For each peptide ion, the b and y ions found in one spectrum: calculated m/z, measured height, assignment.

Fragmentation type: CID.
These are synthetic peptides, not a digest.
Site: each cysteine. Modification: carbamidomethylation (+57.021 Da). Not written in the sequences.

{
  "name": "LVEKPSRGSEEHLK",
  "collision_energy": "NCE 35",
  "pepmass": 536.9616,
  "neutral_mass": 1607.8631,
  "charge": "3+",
  "mass_to_charge": [199.132, 213.160, 235.652, 260.197, 284.179, 328.174, 342.202, 371.690, 397.256, 400.201, 405.745, 434.256, 470.297, 477.772, 478.251, 521.767, 526.298, 542.293, 567.350, 570.294, 606.815, 634.341, 654.382, 655.341, 675.344, 698.863, 731.886, 742.373, 748.397, 799.394, 810.483, 867.505, 954.537, 955.496, 1042.528, 1083.579, 1139.580, 1212.622, 1349.681],
  "rel_int": [8, 633, 2, 260, 7, 10, 207, 13, 280, 9, 175, 25, 54, 27, 31, 85, 252, 64, 15, 4448, 546, 1406, 22, 42, 2837, 9999, 3630, 195, 989, 119, 9, 1, 5, 7, 5, 17, 62, 37, 5],
  "label": ["y3 2+", "b2", "b4 2+", "y2", "b5 2+", "y5 2+", "b3", "y6 2+", "y3", "y7 2+", "b7 2+", "b8 2+", "b4", "b9 2+", "y8 2+", "y9 2+", "y4", "b10 2+", "b5", "y10 2+", "b11 2+", "y11 2+", "b6", "y5", "b12 2+", "y12 2+", "b13 2+", "y6", "y13 2+", "y7", "b7", "b8", "b9", "y8", "y9", "b10", "y10", "b11", "b12"]
}

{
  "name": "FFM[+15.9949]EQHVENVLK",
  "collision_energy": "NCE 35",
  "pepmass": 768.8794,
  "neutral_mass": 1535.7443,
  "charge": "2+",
  "mass_to_charge": [260.197, 295.144, 351.213, 359.265, 418.673, 419.743, 442.180, 468.208, 473.308, 483.772, 532.729, 571.222, 602.351, 621.811, 695.345, 695.827, 699.281, 701.419, 836.340, 838.478, 935.408, 966.537, 1064.451, 1095.579, 1178.494, 1242.615, 1277.562, 1389.683, 1390.646],
  "rel_int": [1787, 881, 57, 770, 21, 99, 1727, 85, 3662, 129, 109, 1258, 5742, 4174, 2029, 2717, 1352, 5195, 2946, 9999, 4191, 3686, 3925, 4958, 3071, 1548, 5117, 78, 4045],
  "label": ["y2", "b2", "y6 2+", "y3", "b6 2+", "y7 2+", "b3", "b7 2+", "y4", "y8 2+", "b8 2+", "b4", "y5", "y10 2+", "y11 2+", "b11 2+", "b5", "y6", "b6", "y7", "b7", "y8", "b8", "y9", "b9", "y10", "b10", "y11", "b11"]
}

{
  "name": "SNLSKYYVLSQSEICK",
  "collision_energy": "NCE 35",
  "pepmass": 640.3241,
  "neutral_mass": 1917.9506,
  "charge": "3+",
  "mass_to_charge": [202.082, 275.139, 307.143, 315.166, 318.655, 347.182, 382.684, 402.198, 420.228, 426.200, 478.248, 482.742, 530.293, 532.276, 534.790, 549.270, 578.306, 613.808, 636.302, 685.851, 693.357, 695.340, 750.372, 759.387, 764.361, 802.903, 806.914, 851.393, 856.420, 859.445, 886.930, 916.467, 955.488, 964.477, 1063.545, 1068.572, 1155.604, 1370.695, 1499.738, 1604.799],
  "rel_int": [420, 398, 2147, 980, 152, 842, 865, 754, 2793, 3042, 2322, 3337, 983, 2593, 4170, 4660, 4814, 1874, 235, 5097, 2751, 853, 3657, 1070, 4133, 9999, 5258, 7738, 1294, 4834, 8730, 575, 3823, 1747, 581, 2502, 620, 25, 48, 33],
  "label": ["b2", "y4 2+", "y2", "b3", "y5 2+", "b6 2+", "y6 2+", "b4", "y3", "y7 2+", "b8 2+", "y8 2+", "b5", "y9 2+", "b9 2+", "y4", "b10 2+", "y10 2+", "y5", "b12 2+", "b6", "y11 2+", "b13 2+", "y12 2+", "y6", "y13 2+", "b14 2+", "y7", "b7", "y14 2+", "b15 2+", "y15 2+", "b8", "y8", "y9", "b9", "b10", "b12", "b13", "y13"]
}

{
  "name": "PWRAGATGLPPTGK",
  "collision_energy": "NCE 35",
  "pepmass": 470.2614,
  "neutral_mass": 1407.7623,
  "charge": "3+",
  "mass_to_charge": [147.113, 153.095, 201.621, 204.134, 220.624, 250.147, 256.142, 284.139, 284.653, 305.182, 306.689, 320.172, 335.200, 385.724, 399.206, 402.235, 421.243, 440.240, 449.753, 455.748, 485.272, 499.287, 504.275, 511.278, 552.801, 563.322, 568.299, 603.325, 612.372, 631.836, 639.336, 656.362, 669.393, 740.384, 770.441, 797.405, 841.478, 910.489, 969.536, 1007.542],
  "rel_int": [226, 60, 332, 224, 142, 2300, 289, 481, 481, 265, 573, 548, 133, 442, 1775, 778, 264, 787, 987, 4919, 165, 9999, 469, 225, 218, 1135, 357, 534, 751, 427, 1052, 2793, 1710, 351, 332, 1965, 187, 1277, 20, 9],
  "label": ["y1", "y3 2+", "y4 2+", "y2", "b3 2+", "y5 2+", "b4 2+", "b2", "b5 2+", "y3", "y6 2+", "b6 2+", "y7 2+", "y8 2+", "b8 2+", "y4", "y9 2+", "b3", "y10 2+", "b9 2+", "y11 2+", "y5", "b10 2+", "b4", "b11 2+", "y12 2+", "b5", "b12 2+", "y6", "b13 2+", "b6", "y13 2+", "y7", "b7", "y8", "b8", "y9", "b9", "y11", "b10"]
}

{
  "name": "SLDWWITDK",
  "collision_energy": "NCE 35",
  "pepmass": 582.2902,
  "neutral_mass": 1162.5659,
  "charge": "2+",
  "mass_to_charge": [201.123, 238.639, 262.140, 316.150, 331.679, 363.187, 424.719, 476.271, 482.232, 502.230, 538.774, 662.351, 688.309, 801.393, 848.430, 902.441, 963.457, 1017.468, 1076.541],
  "rel_int": [1805, 1, 579, 1676, 4, 2484, 44, 1943, 567, 1444, 268, 4187, 911, 1333, 3520, 478, 9999, 259, 39],
  "label": ["b2", "y4 2+", "y2", "b3", "y5 2+", "y3", "y6 2+", "y4", "y7 2+", "b4", "y8 2+", "y5", "b5", "b6", "y6", "b7", "y7", "b8", "y8"]
}

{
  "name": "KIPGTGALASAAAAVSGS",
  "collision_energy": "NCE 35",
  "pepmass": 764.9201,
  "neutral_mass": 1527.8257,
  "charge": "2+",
  "mass_to_charge": [242.186, 250.103, 339.239, 349.172, 396.261, 420.209, 484.282, 491.246, 497.308, 519.801, 554.330, 555.319, 562.283, 590.838, 625.367, 633.320, 640.372, 683.888, 712.399, 720.352, 738.451, 791.389, 809.488, 896.520, 904.473, 967.557, 1032.532, 1038.594, 1109.631, 1133.580, 1180.668, 1190.601, 1279.737, 1287.654, 1366.769, 1400.738],
  "rel_int": [578, 262, 81, 443, 58, 464, 47, 572, 696, 309, 194, 536, 704, 3213, 777, 422, 9999, 4733, 2788, 1093, 1211, 622, 1452, 603, 383, 1078, 149, 2763, 1720, 132, 2531, 106, 1727, 5727, 115, 23],
  "label": ["b2", "y3", "b3", "y4", "b4", "y5", "b11 2+", "y6", "b5", "b12 2+", "b6", "b13 2+", "y7", "b14 2+", "b7", "y8", "b15 2+", "b16 2+", "b17 2+", "y9", "b8", "y10", "b9", "b10", "y11", "b11", "y13", "b12", "b13", "y14", "b14", "y15", "b15", "y16", "b16", "y17"]
}

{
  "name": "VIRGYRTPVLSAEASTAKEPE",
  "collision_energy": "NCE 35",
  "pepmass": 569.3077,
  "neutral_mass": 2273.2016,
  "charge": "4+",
  "mass_to_charge": [185.134, 213.160, 245.113, 249.154, 282.836, 287.148, 295.176, 315.187, 337.671, 348.210, 369.261, 373.227, 374.156, 381.187, 416.706, 426.282, 438.594, 472.277, 481.609, 502.251, 505.288, 516.746, 534.298, 560.262, 562.628, 573.288, 578.353, 589.346, 591.660, 616.804, 616.983, 621.870, 634.358, 657.388, 666.338, 674.336, 677.372, 688.024, 709.723, 714.864, 721.909, 725.718, 745.447, 757.428, 761.368, 765.388, 800.944, 832.405, 843.439, 846.494, 851.468, 886.986, 924.971, 943.547, 951.034, 953.481, 961.447, 1015.555, 1032.484, 1155.700, 1232.600, 1331.669],
  "rel_int": [59, 63, 1267, 67, 34, 53, 124, 23, 533, 28, 79, 83, 120, 511, 99, 110, 122, 1044, 867, 1049, 1828, 274, 1843, 389, 707, 167, 354, 51, 227, 159, 159, 461, 468, 1059, 442, 1396, 9999, 319, 860, 292, 3820, 143, 110, 2328, 746, 104, 919, 116, 129, 37, 126, 242, 16, 18, 84, 8, 16, 14, 7, 22, 6, 10],
  "label": ["b3 2+", "b2", "y2", "b6 3+", "b7 3+", "y5 2+", "b5 2+", "b8 3+", "y6 2+", "b9 3+", "b3", "b6 2+", "y3", "y7 2+", "y8 2+", "b4", "b12 3+", "b8 2+", "b13 3+", "y4", "b14 3+", "y10 2+", "b15 3+", "y11 2+", "y16 3+", "y5", "b10 2+", "b5", "b17 3+", "y12 2+", "y17 3+", "b11 2+", "b18 3+", "b12 2+", "y13 2+", "y6", "b19 3+", "y19 3+", "b20 3+", "y14 2+", "b13 2+", "y20 3+", "b6", "b14 2+", "y7", "y15 2+", "b15 2+", "y8", "y16 2+", "b7", "b16 2+", "b17 2+", "y17 2+", "b8", "b18 2+", "y18 2+", "y9", "b19 2+", "y10", "b10", "y12", "y13"]
}

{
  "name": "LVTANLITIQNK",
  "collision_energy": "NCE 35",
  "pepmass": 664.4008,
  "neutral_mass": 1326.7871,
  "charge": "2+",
  "mass_to_charge": [213.160, 261.156, 314.207, 385.245, 389.214, 415.261, 472.282, 499.287, 502.298, 507.801, 558.325, 603.346, 607.859, 612.372, 716.430, 725.456, 826.503, 829.514, 939.587, 943.557, 1014.594, 1067.646, 1115.642, 1181.689, 1214.710],
  "rel_int": [785, 1070, 533, 335, 3518, 25, 140, 605, 3291, 17, 2281, 9999, 275, 2251, 8051, 2359, 901, 2143, 1968, 3796, 1456, 723, 5766, 317, 76],
  "label": ["b2", "y2", "b3", "b4", "y3", "y7 2+", "y8 2+", "b5", "y4", "y9 2+", "y10 2+", "y5", "y11 2+", "b6", "y6", "b7", "b8", "y7", "b9", "y8", "y9", "b10", "y10", "b11", "y11"]
}